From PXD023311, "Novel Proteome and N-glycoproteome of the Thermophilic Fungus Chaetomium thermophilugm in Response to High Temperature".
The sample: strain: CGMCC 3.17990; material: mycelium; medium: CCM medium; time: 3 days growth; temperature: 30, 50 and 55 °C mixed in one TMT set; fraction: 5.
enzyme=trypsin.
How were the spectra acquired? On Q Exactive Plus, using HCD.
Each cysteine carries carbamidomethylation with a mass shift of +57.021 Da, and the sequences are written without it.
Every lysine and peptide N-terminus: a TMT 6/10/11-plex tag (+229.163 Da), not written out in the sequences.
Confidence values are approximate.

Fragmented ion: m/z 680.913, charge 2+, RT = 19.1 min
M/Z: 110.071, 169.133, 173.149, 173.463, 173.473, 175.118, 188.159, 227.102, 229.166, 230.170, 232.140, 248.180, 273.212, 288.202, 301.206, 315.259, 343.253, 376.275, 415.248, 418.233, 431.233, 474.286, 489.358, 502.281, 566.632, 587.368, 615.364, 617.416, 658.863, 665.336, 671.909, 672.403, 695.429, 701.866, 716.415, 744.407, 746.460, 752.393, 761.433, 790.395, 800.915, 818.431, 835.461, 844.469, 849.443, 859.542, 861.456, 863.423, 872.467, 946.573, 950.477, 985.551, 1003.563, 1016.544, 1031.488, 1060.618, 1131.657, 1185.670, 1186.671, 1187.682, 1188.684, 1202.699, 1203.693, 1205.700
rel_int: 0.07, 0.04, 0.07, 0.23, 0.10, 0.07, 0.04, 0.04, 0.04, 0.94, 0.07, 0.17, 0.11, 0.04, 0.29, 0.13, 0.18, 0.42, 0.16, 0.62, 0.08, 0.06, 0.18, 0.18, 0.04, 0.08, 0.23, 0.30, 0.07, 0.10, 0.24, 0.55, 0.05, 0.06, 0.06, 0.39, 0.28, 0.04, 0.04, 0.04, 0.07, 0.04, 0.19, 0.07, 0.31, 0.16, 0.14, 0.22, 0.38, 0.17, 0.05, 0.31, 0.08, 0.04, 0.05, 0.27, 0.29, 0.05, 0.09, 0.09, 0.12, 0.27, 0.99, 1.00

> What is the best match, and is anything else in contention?
ANSLEQLK
Confidence: secure

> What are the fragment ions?
230.170 intact tag, 672.403 p-NH3^2, 376.275 y1, 744.407 b5, 872.467 b6, 985.551 b7, 617.416 y3, 301.206 b1, 746.460 y4, 1060.618 y7, 671.909 p-H2O^2, 615.364 b4, 489.358 y2, 502.281 b3, 946.573 y6, 859.542 y5, 415.248 b2, 273.212 a1, 587.368 a4, 844.469 a6, 716.415 a5, 474.286 a3

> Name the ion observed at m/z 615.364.
m/z 615.364 is labelled b4, which refers to the first 4 residues (ANSL), charge 1+.

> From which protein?
Transaldolase (CTHT_0013420, G0S1F6, Chaetomium thermophilum), residues 2 to 9.